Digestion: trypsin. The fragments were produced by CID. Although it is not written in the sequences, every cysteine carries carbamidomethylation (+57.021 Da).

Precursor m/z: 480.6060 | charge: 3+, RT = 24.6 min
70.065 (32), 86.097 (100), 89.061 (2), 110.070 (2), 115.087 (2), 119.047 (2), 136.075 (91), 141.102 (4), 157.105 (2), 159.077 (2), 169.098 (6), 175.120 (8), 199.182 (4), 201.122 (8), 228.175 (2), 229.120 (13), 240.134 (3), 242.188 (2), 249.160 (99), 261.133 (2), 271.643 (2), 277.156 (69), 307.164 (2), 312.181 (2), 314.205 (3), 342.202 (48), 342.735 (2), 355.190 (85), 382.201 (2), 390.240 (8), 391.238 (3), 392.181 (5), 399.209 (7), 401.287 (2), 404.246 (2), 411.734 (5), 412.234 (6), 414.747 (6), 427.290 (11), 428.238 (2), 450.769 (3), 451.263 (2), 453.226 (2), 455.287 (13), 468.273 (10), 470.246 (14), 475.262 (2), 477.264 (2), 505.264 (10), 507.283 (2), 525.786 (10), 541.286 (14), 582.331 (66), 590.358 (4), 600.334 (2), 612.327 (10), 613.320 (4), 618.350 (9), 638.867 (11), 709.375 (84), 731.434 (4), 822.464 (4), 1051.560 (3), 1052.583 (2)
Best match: YLLDLLPAAASHR
Conf.: confident, 99%
Mods: none; Elemental formula: C66H106N18O18; Precursor mass error: +2.0 ppm; Share of listed intensity explained: 91%; Bond coverage: 12 of 12; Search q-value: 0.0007
Assigned peaks:
86.097,immonium L/I
249.160,a2+
136.075,immonium Y
355.190,y7++
709.375,y7+
277.156,b2+
582.331,y11++
342.202,LLD internal
70.065,immonium P
470.246,y4+
541.286,y5+
229.120,LD internal
455.287,LLDL internal
638.867,y12++
468.273,y9++
612.327,y6+
505.264,b4+
525.786,y10++
618.350,b5+
201.122,LD-CO internal
390.240,b3+
175.120,y1+
399.209,y3+
169.098,PA internal
411.734,y8++
822.464,y8+
590.358,a5+
141.102,PA-CO internal
731.434,b6+
240.134,PAA internal
312.181,y2+
159.077,AS internal
600.334,b5-H2O+
110.070,immonium H
453.226,y4-NH3+